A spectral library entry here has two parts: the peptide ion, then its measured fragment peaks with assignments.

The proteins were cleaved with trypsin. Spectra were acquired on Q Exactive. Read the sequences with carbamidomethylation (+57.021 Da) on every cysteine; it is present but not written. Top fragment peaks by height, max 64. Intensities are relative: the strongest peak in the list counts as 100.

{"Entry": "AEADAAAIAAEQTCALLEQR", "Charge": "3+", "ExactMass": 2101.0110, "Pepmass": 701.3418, "Mz": [101.07, 102.06, 104.05, 110.07, 115.09, 120.08, 129.10, 136.08, 143.08, 147.11, 155.08, 157.10, 173.09, 175.12, 185.13, 187.09, 198.06, 199.06, 201.09, 215.09, 226.15, 233.13, 244.17, 256.17, 258.11, 262.06, 272.12, 279.08, 285.16, 303.18, 327.20, 329.15, 387.15, 392.17, 400.18, 410.24, 428.25, 432.22, 458.19, 513.27, 529.23, 545.30, 575.32, 600.26, 642.30, 658.39, 671.30, 713.35, 729.43, 761.42, 784.38, 806.36, 889.46, 908.49, 909.49, 990.50, 1009.53, 1101.55, 1118.56, 1122.62, 1247.61, 1318.64, 1389.69, 1390.70], "RelativeIntensity": [9, 34, 23, 18, 9, 29, 24, 18, 10, 15, 10, 10, 38, 34, 16, 19, 100, 8, 65, 16, 8, 10, 38, 25, 29, 17, 20, 79, 8, 53, 16, 26, 9, 17, 20, 19, 53, 51, 16, 9, 28, 65, 33, 39, 8, 49, 8, 24, 47, 35, 16, 9, 76, 51, 19, 53, 52, 8, 18, 50, 15, 19, 9, 12], "ann": ["immonium Q", "immonium E", "", "", "internal AA-CO", "", "", "", "internal AA", "", "", "", "a2", "y1", "internal AI", "", "", "", "b2", "", "", "", "", "internal AAI", "internal EQ", "", "b3", "", "", "y2", "internal AAAI", "internal AEQ", "b4", "", "internal AAEQ", "", "", "y3", "b5", "", "b6", "y4", "", "b7", "", "y5", "", "b8", "y6", "", "b9", "", "y7", "", "", "y8", "", "y9-NH3", "y9", "", "y10", "y11", "y12", "y12 13C"]}
Confidence in the match: 0.99

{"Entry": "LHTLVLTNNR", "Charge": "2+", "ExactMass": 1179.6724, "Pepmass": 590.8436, "Mz": [101.07, 104.05, 110.07, 120.08, 129.10, 136.08, 138.07, 147.11, 158.09, 166.06, 175.12, 178.13, 185.09, 197.13, 215.14, 216.10, 223.16, 226.16, 234.12, 239.11, 244.16, 251.10, 251.15, 257.14, 260.19, 272.14, 284.17, 285.13, 290.16, 314.15, 314.21, 316.18, 334.19, 341.22, 352.20, 386.18, 440.22, 447.27, 487.23, 504.25, 512.29, 525.30, 534.30, 563.29, 581.84, 582.34, 582.82, 612.30, 617.34, 655.87, 656.36, 667.33, 712.40, 712.92, 716.41, 741.43, 816.44, 829.49, 886.51, 912.53, 930.54, 940.51, 1007.53, 1027.57], "RelativeIntensity": [6, 2, 50, 2, 12, 14, 2, 4, 4, 27, 17, 9, 2, 2, 2, 2, 23, 2, 24, 14, 2, 4, 100, 2, 2, 4, 2, 2, 7, 4, 2, 2, 11, 4, 18, 2, 2, 4, 2, 12, 2, 24, 7, 6, 9, 11, 13, 2, 22, 6, 2, 2, 2, 4, 28, 7, 2, 41, 6, 16, 87, 7, 2, 2], "ann": ["", "", "immonium H", "", "", "", "", "", "y1-NH3", "", "y1", "", "", "internal TL-H2O", "internal TL", "internal TN", "a2", "", "", "internal HT", "", "", "b2", "", "", "y2-NH3", "", "", "", "", "internal TLV", "", "b3-H2O", "", "b3", "y3-NH3", "", "b4-H2O", "y4-NH3", "y4", "", "y9-H2O++", "y9++", "", "prec-H2O++", "prec-NH3++", "", "", "y5", "", "", "", "", "", "y6", "", "", "y7", "", "y8-H2O", "y8", "", "", ""]}
Confidence in the match: 0.99

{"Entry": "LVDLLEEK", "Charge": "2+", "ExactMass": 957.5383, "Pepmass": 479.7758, "Mz": [102.06, 120.08, 129.10, 130.09, 136.08, 147.11, 157.13, 175.12, 183.15, 185.17, 201.12, 211.14, 213.16, 229.12, 243.13, 258.15, 276.16, 328.19, 342.20, 387.18, 405.20, 442.28, 450.21, 471.25, 518.28, 539.33, 563.30, 630.34, 631.37, 746.39, 773.44, 845.46], "RelativeIntensity": [5, 30, 16, 6, 43, 14, 5, 19, 16, 100, 5, 7, 22, 18, 12, 19, 20, 12, 16, 24, 16, 14, 5, 12, 14, 11, 19, 6, 21, 70, 5, 22], "ann": ["immonium E", "", "y1-H2O", "y1-NH3", "", "y1", "", "", "", "a2", "internal DL-CO", "", "b2", "internal DL", "internal LE", "y2-H2O", "y2", "b3", "internal DLL", "y3-H2O", "y3", "", "", "internal DLLE", "y4", "", "", "", "y5", "y6", "", "y7"]}
Confidence in the match: 0.99